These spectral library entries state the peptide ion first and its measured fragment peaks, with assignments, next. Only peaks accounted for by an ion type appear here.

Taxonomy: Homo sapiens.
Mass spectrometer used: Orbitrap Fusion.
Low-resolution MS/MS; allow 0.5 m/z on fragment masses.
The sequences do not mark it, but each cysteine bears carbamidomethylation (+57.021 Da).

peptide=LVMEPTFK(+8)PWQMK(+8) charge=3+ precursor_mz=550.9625
mz: 137.1, I: 37, annotation: y1-H2O
mz: 155.1, I: 25, annotation: y1
mz: 159.1, I: 7, annotation: imm(W)
mz: 185.2, I: 100, annotation: a2
mz: 213.1, I: 24, annotation: b2
mz: 286.2, I: 14, annotation: y2
mz: 397.2, I: 8, annotation: y3-NH3
mz: 414.2, I: 9, annotation: y3
mz: 581.0, I: 8, annotation: y9-H2O(2+)
mz: 589.9, I: 64, annotation: y9(2+)
mz: 645.5, I: 14, annotation: y10-H2O(2+)
mz: 679.3, I: 7, annotation: y5-H2O
mz: 697.3, I: 65, annotation: y5
mz: 698.3, I: 18, annotation: y5 M+1
mz: 719.8, I: 7, annotation: y11(2+)
mz: 833.4, I: 14, annotation: y6
mz: 980.5, I: 19, annotation: y7
mz: 981.4, I: 8, annotation: y7 M+1
mz: 1081.5, I: 12, annotation: y8
mz: 1082.5, I: 7, annotation: y8 M+1
mz: 1178.5, I: 34, annotation: y9
mz: 1179.5, I: 15, annotation: y9 M+1
ID confidence: confident

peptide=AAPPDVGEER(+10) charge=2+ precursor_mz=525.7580
mz: 115.1, I: 4, annotation: a2
mz: 143.0, I: 4, annotation: b2
mz: 167.0, I: 3, annotation: y1-H2O
mz: 185.1, I: 14, annotation: y1
mz: 314.1, I: 12, annotation: y2
mz: 406.3, I: 33, annotation: y7(2+)
mz: 454.8, I: 100, annotation: y8(2+)
mz: 500.2, I: 8, annotation: y4
mz: 599.3, I: 21, annotation: y5
mz: 600.3, I: 6, annotation: y5 M+1
mz: 714.3, I: 15, annotation: y6
mz: 715.2, I: 5, annotation: y6 M+1
mz: 811.3, I: 47, annotation: y7
mz: 812.2, I: 18, annotation: y7 M+1
mz: 908.4, I: 8, annotation: y8
mz: 909.4, I: 3, annotation: y8 M+1
ID confidence: confident

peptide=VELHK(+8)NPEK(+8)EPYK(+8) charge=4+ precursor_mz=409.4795
mz: 136.1, I: 24, annotation: imm(Y)
mz: 137.1, I: 100, annotation: y1-H2O
mz: 155.1, I: 33, annotation: y1
mz: 201.2, I: 19, annotation: a2
mz: 229.0, I: 11, annotation: b2
mz: 318.1, I: 18, annotation: y2
mz: 415.2, I: 32, annotation: y3
mz: 453.8, I: 16, annotation: y7(2+)
ID confidence: confident